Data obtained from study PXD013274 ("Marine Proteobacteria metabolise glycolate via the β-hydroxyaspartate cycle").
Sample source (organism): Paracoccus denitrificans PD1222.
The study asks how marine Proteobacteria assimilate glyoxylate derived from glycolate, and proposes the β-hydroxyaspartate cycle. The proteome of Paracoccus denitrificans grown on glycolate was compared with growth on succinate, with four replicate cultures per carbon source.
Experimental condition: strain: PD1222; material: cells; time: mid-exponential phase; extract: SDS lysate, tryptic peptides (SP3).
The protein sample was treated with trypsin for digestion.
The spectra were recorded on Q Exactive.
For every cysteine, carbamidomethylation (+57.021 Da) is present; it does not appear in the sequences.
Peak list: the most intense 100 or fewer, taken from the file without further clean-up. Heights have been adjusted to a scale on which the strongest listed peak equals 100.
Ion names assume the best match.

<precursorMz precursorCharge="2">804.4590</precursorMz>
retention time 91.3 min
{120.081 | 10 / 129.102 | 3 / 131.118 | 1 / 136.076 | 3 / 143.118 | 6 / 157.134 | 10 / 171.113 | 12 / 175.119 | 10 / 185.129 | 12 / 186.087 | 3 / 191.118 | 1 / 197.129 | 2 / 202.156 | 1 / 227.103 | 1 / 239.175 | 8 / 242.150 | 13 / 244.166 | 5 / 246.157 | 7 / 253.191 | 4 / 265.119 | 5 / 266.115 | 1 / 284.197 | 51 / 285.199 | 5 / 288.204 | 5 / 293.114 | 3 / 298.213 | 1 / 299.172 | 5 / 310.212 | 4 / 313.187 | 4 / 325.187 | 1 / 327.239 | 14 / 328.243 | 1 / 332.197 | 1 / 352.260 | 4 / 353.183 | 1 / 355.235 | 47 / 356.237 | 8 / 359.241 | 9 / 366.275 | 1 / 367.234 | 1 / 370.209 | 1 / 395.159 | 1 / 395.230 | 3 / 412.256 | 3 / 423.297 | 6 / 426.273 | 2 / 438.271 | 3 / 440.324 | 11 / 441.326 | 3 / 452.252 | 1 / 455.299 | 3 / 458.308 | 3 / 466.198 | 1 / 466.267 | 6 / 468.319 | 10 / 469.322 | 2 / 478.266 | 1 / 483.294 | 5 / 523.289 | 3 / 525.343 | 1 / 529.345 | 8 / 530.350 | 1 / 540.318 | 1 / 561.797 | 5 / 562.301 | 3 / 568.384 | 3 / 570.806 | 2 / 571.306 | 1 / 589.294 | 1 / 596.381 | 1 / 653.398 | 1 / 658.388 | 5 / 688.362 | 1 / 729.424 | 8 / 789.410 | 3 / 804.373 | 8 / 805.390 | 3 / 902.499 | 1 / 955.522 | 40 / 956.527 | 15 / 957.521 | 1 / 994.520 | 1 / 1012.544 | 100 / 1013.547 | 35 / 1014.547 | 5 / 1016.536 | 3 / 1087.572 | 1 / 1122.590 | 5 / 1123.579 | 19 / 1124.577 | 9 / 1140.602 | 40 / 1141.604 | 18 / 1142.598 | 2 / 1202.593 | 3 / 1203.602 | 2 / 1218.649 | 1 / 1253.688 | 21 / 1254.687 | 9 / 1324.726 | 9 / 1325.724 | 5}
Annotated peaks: y1 = 175.119, y2 = 246.157, y3 = 359.241, y4 = 458.308, y5 = 529.345, y6 = 658.388, y7 = 729.424, y9 = 955.522, y9(2+) = 478.266, y10 = 1012.544, y11 = 1140.602, y11(2+) = 570.806, y12 = 1253.688, y13 = 1324.726, b2 = 171.113, b3 = 284.197, b4 = 355.235, b5 = 468.319, b6 = 596.381, b7 = 653.398, y11-H2O = 1122.590, y11-NH3 = 1123.579, y11-H2O(2+) = 561.797, a2 = 143.118, a4 = 327.239, a5 = 440.324, a6 = 568.384, LA-CO internal = 157.134, LA internal = 185.129, QG internal = 186.087, PE internal = 227.103, LQ internal = 242.150, LLA internal = 298.213, LQG internal = 299.172, ALQ internal = 313.187, ALQG internal = 370.209, LALQ internal = 426.273, b3+i = 285.199, a4+i = 328.243, b4+i = 356.237, a5+i = 441.326, b5+i = 469.322, y5+i = 530.350, y11-H2O(2+)+i = 562.301, y11(2+)+i = 571.306, y9+i = 956.527, y10+i = 1013.547, y10+2i = 1014.547, y11-NH3+i = 1124.577, y11+i = 1141.604, y11+2i = 1142.598, y12+i = 1254.687, y13+i = 1325.724
Best candidate: GLLALQGPEAEAVLAR - 99%
PTMs: none
Calculated mass: 1606.9043 Da
Explained intensity: 82%
Cleavages seen: 13 of 15
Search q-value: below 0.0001
From protein: aminomethyltransferase (Pden_2348, A1B4J4)
Protein's organism: Paracoccus denitrificans
Measured neutral mass: 1606.903 Da